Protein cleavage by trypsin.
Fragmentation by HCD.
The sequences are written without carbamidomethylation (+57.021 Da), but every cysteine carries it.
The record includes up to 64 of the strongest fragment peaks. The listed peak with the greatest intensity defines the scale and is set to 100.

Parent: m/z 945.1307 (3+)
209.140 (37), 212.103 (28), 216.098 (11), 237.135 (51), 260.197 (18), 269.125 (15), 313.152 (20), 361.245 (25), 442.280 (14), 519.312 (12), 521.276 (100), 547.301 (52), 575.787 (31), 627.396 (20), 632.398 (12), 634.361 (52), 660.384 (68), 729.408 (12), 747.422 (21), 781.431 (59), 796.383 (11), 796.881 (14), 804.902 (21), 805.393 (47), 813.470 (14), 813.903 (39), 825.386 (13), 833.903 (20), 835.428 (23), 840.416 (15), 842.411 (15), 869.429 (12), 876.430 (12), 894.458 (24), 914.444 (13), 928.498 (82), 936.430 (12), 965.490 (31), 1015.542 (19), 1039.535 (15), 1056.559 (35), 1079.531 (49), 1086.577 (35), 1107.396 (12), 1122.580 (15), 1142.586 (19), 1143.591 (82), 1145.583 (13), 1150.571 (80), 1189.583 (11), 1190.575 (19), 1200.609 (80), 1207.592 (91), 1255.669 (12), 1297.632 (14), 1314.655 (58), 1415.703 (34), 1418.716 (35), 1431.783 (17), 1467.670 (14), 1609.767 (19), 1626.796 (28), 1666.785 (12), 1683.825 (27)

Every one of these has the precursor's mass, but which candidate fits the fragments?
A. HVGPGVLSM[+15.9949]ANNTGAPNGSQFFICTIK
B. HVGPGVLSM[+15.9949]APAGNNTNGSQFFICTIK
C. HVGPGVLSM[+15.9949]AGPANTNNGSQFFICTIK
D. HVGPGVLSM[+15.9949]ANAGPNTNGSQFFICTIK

The answer is D, HVGPGVLSM[+15.9949]ANAGPNTNGSQFFICTIK. Matched b and y ion counts: 17 for A, 17 for B, 16 for C and 25 for D.

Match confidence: firm, 99%
Labelled peaks:
y4 521.276
b13 1207.592
y9 1143.591
y7 928.498
b12 1150.571
y10 1200.609
b7 660.384
y6 781.431
y11 1314.655
b6 547.301
y5 634.361
b2 237.135
b11 1079.531
y14-NH3++ 805.393
y14++ 813.903
a2 209.140
y8 1056.559
b12-CH4SO 1086.577
y12 1415.703
b12++ 575.787
b10 965.490
y14 1626.796
internal-PN 212.103
y15 1683.825
y3 361.245
b9 894.458
y14-H2O++ 804.902
b8 747.422
y15-NH3++ 833.903
internal-PNT 313.152
b11-CH4SO 1015.542
y14-NH3 1609.767
b13-NH3 1190.575
y2 260.197
y8-NH3 1039.535
y15++ 842.411
a12 1122.580
internal-GPN 269.125
y11-NH3 1297.632
y15-NH3 1666.785
b8-H2O 729.408
b13-H2O 1189.583
internal-NT 216.098